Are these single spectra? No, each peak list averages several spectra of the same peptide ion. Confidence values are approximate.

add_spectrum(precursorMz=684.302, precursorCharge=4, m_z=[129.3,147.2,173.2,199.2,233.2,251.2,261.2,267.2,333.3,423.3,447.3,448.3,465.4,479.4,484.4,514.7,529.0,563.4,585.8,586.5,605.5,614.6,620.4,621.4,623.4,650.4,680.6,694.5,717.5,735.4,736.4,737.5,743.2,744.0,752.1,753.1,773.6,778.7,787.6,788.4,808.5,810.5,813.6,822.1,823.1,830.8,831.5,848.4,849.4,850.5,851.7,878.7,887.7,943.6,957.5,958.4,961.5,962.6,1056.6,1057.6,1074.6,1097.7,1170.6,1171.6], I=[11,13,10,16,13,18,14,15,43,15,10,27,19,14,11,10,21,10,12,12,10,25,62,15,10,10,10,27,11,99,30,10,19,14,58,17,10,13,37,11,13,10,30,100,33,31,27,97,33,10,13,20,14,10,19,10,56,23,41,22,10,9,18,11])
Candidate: LHFHDC[+57.0215]FVNGC[+57.0215]DASILLDGDDGEK (confidence 99%)
Monoisotopic mass: 2733.1799 Da; Explained intensity: 70%; Cleavages seen: 19 of 23
Annotation:
- 147.2: y1+
- 233.2: b2-H2O+
- 251.2: b2+
- 333.3: y3+
- 448.3: y4+
- 479.4: b7++
- 529.0: b8++
- 563.4: y5+
- 585.8: b9++
- 614.6: b10++
- 620.4: y6+
- 621.4: y6+ isotope
- 650.4: b5+
- 694.5: b11++
- 735.4: y7+
- 736.4: y7+ isotope
- 752.1: b12++
- 787.6: b13++
- 810.5: b6+
- 822.1: b14-H2O++
- 830.8: b14++
- 848.4: y8+
- 849.4: y8+ isotope
- 878.7: b15-H2O++
- 887.7: b15++
- 957.5: b7+
- 958.4: b7+ isotope
- 961.5: y9+
- 962.6: y9+ isotope
- 1056.6: b8+
- 1074.6: y10+
- 1170.6: b9+
- 1171.6: b9+ isotope

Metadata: The origin of the sample is Zea mays. Spectra were acquired by HCD fragmentation. MS2 resolution: low (0.5 m/z tolerance).